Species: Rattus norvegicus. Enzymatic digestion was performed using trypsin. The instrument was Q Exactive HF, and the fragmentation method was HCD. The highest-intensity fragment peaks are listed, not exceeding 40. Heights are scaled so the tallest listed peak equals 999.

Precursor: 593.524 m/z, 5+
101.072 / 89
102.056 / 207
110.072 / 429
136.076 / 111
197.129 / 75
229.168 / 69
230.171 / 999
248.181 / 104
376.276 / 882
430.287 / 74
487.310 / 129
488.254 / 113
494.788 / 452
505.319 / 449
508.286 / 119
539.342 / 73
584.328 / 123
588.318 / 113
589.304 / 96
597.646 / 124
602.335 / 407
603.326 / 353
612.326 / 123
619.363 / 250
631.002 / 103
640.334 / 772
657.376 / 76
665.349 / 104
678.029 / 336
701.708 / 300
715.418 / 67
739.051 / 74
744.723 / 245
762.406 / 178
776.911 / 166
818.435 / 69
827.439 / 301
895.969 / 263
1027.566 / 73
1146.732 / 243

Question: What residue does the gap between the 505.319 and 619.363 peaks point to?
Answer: Between the peaks lies a gap of 114.044, matching asparagine (N), for which the residue mass is 114.043.

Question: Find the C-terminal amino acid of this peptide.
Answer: Lysine, i.e. K.

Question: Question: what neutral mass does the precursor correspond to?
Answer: 2962.584 Da, found by subtracting 1.00728 from the m/z and multiplying the difference by 5.

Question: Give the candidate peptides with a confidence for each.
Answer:
1. [+229.1629]-EETPGQRPVVTETHQLAELNEK[+229.1629] | near certain

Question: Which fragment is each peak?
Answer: imm(Q) (101.072), imm(E) (102.056), imm(H) (110.072), PV internal (197.129), intact tag (230.171), y1+ (376.276), y2-H2O+ (487.310), b2+ (488.254), y2+ (505.319), b3+ (589.304), b14+++ (597.646), y3-NH3+ (602.335), b9-H2O++ (603.326), b9++ (612.326), y3+ (619.363), b15+++ (640.334), b16+++ (678.029), b17+++ (701.708), y4-NH3+ (715.418), b18+++ (744.723), y11-NH3++ (762.406), b12++ (776.911), b13-H2O++ (818.435), b13++ (827.439), b14++ (895.969)

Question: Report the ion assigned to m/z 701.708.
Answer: At m/z 701.708: b17+++, corresponding to the first 17 residues (EETPGQRPVVTETHQLA), charge 3+.

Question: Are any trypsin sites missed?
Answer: No.

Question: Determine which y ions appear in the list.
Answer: y1, y2 and y3.

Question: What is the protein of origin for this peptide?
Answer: Serine/arginine repetitive matrix 2 (Srrm2, A0A8I6A2Y2), residues 109 to 130; number of other genes with the same peptide: 1.